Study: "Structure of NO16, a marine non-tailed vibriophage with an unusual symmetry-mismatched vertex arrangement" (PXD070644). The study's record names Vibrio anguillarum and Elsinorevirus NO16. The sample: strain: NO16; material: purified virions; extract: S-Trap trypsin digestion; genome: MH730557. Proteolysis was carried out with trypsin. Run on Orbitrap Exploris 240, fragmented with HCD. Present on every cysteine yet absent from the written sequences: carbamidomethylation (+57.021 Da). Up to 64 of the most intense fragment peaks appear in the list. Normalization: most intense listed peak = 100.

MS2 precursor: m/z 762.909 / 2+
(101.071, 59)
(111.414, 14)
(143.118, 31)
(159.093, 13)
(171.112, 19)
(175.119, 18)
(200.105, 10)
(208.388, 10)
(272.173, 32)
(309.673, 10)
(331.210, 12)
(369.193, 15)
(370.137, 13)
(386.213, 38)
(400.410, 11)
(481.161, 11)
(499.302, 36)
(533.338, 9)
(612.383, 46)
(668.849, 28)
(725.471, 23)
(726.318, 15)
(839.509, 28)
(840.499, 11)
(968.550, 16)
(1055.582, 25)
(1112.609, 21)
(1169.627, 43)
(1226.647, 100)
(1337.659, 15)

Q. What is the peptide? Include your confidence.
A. VAQGGGSENLLINPR
ID confidence: 99%
Also possible: none in contention

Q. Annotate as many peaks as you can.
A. {"101.071": "imm(Q)", "143.118": "a2", "171.112": "b2", "175.119": "y1", "200.105": "internal AQ", "272.173": "y2", "369.193": "y3-NH3", "386.213": "y3", "499.302": "y4", "612.383": "y5", "668.849": "y13-H2O++", "725.471": "y6", "839.509": "y7", "968.550": "y8", "1055.582": "y9", "1112.609": "y10", "1169.627": "y11", "1226.647": "y12"}

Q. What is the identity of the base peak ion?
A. m/z 1226.647 is y12: the last 12 residues (GGGSENLLINPR), charge 1+.

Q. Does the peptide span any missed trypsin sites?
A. None.

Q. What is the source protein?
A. Uncharacterized protein (EAY07_15825, A0AAW4ALV7, Vibrio anguillarum), residues 18 to 32; number of other genes with the same peptide: 2.